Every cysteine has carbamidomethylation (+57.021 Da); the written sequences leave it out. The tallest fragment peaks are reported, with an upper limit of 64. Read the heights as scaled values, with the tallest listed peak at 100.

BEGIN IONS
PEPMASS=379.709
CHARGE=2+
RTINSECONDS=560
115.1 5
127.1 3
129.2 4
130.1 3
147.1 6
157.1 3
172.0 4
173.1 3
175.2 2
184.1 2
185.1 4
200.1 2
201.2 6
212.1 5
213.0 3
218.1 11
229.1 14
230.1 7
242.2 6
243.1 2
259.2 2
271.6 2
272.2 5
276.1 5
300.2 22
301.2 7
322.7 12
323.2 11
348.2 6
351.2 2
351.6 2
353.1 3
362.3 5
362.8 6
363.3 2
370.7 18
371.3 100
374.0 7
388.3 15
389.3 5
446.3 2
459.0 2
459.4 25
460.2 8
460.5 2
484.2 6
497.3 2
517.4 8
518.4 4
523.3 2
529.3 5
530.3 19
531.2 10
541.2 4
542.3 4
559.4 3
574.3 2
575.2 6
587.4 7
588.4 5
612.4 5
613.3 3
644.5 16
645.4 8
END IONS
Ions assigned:
- y1+ +K, 147.1
- y2+ +A, 218.1
- y4+ +GL, 388.3
- y5+ +A, 459.4
- y6+ +A, 530.3
- y7+ +G, 587.4
- y8+ +G, 644.5
- y8++, 322.7
- b2+ +GG, 115.1
- b3+ +G, 172.0
- b4+ +G, 229.1
- b5+ +A, 300.2
- b8+ +AGL, 541.2
- b9+ +A, 612.4
- y1-H2O+, 129.2
- b6-H2O+, 353.1
- b8-H2O+, 523.3
- precursor-H2O++, 370.7
- y4+ M+1, 389.3
- y5+ M+1, 460.2
- y8+ M+1, 645.4
Assignment: GGGGAAGLAK
P(correct): 99%
Elemental formula: C31H55N11O11 | Calculated monoisotopic mass: 757.4083 Da | Intensity explained: 43% | Cleavages seen: 7 of 9 | Protein match: Small EDRK-rich factor-like N-terminal domain-containing protein (AB1Y20_010621, A0AB34IRZ4) | Protein positions: 26-35 | Protein's organism: Prymnesium parvum | Measured neutral mass: 757.403 Da | Stretches of unproven order: G7-L8

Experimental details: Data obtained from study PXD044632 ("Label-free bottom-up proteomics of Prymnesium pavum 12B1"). Sample from Prymnesium parvum. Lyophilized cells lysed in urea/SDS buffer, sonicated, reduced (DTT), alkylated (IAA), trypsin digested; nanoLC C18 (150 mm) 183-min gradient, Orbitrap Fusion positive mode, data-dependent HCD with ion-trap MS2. Sample details: strain: 12B1; material: lyophilized cell pellet; extract: tryptic peptides (urea/SDS lysate). Proteins were cut into peptides with trypsin. The mass spectrometer used was Orbitrap Fusion, with CID as the fragmentation method. Low-resolution MS/MS; allow 0.5 m/z on fragment masses.